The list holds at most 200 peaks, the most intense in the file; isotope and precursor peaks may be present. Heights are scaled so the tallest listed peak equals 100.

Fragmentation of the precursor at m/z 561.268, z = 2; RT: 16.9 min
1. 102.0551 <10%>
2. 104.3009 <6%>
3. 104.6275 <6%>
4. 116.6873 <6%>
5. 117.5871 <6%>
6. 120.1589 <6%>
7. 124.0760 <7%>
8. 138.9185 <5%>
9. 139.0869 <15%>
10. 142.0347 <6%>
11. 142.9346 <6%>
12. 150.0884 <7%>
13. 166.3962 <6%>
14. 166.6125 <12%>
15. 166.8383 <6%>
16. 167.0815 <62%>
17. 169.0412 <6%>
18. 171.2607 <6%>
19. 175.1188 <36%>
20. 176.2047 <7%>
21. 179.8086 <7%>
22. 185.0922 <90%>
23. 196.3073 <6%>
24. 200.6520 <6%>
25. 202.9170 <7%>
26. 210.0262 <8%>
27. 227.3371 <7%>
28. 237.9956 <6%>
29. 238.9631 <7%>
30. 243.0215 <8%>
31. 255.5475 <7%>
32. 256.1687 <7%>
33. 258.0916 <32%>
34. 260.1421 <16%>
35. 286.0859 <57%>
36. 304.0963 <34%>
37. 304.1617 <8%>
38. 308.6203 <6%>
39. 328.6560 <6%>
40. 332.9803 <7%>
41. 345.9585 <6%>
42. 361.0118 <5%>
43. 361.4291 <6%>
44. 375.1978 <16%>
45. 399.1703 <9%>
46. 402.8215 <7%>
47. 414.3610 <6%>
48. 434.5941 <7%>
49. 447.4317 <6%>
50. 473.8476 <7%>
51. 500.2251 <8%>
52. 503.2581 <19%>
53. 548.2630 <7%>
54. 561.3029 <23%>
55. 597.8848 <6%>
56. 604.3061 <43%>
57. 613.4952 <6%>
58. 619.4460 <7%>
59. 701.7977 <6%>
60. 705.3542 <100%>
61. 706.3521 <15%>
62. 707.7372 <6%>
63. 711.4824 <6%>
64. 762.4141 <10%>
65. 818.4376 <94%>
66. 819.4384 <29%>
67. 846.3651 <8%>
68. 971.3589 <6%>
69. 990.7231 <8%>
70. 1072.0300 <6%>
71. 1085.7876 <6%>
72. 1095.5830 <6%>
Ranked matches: {"(carb)-EMLTTQAER": "99%"}
PTMs: carbamylation on the N-terminus
Elemental formula: C44H76N14O18S
Theoretical neutral mass: 1120.5183 Da
Intensity explained: 45%
Taxon: Homo sapiens
Precursor neutral mass: 1120.521 Da
Assignments: imm. E at 102.0551 | y1 at 175.1188 | b2-H2O at 286.0859 | b2 at 304.0963 | y2 at 304.1617 | y3 at 375.1978 | b3-H2O at 399.1703 | y4 at 503.2581 | y5 at 604.3061 | y6 at 705.3542 | y6 iso1 at 706.3521 | y7 at 818.4376 | y7 iso1 at 819.4384

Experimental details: The analysed material came from Homo sapiens. Sample conditions: clinical group: histologically normal; time: adult; material: heart; extract: SDS-PAGE gel protein fractionation; method: gel fractionation, LTQ Orbitrap Velos; fraction: 24. Peptides were generated by digestion with trypsin. How were the ions fragmented? By HCD.